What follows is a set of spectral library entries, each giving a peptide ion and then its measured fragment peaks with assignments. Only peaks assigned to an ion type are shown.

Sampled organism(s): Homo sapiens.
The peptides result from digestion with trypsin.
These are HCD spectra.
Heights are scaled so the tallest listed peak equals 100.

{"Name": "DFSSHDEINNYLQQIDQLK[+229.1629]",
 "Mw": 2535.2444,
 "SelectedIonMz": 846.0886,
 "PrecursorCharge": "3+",
 "data": [[110.07,15,"imm H"],[120.08,66,"imm F"],[136.08,100,"imm Y"],[230.17,75,"intact tag"],[235.11,14,"a2"],[376.28,75,"y1"],[489.36,33,"y2"],[600.39,12,"y3-NH3"],[617.42,22,"y3"],[689.25,13,"b6"],[732.45,42,"y4"],[818.30,21,"b7"],[931.38,16,"b8"],[973.59,10,"y6"],[1045.42,16,"b9"],[1159.46,23,"b10"],[1322.53,13,"b11"]]}
Match probability: 0.99